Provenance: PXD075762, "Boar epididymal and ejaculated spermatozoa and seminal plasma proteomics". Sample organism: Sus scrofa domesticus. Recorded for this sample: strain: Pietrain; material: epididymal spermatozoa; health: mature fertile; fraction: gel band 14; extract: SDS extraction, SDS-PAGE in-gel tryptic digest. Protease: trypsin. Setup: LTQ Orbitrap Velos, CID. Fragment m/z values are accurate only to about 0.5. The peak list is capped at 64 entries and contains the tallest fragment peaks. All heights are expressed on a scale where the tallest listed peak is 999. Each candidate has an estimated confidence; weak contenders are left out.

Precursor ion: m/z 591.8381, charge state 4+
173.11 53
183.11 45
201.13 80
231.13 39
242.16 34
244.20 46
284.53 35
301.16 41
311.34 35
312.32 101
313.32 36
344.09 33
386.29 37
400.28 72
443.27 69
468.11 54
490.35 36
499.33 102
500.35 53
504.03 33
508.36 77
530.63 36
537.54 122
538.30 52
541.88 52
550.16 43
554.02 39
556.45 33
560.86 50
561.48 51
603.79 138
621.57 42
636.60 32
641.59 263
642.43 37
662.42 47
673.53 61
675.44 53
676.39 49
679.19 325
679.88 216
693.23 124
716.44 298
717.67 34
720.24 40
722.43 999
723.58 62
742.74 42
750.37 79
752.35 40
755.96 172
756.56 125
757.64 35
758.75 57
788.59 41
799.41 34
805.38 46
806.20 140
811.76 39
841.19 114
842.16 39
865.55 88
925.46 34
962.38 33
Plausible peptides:
- VTEILKAPQNVGKIDHLYTPK (prob. 0.99)
Formula: C108H178N28O31; Monoisotopic mass: 2363.3213 Da; Error: +0.9 ppm; Matched intensity: 49%; Backbone bonds with an ion: 11 of 20; Stretches of unproven order: P8-Q9, N10-H16, Y18-T19, P20-K21
Fragment assignments:
- b2, 201.13
- y2, 244.20
- b3-H2O, 312.32
- b4, 443.27
- y4-H2O, 490.35
- y4, 508.36
- y14+++, 537.54
- b5, 556.45
- y16+++, 603.79
- y5, 621.57
- y17+++, 641.59
- y18+++, 679.19
- y12++, 693.23
- y19+++, 722.43
- y20+++, 755.96
- y15++, 841.19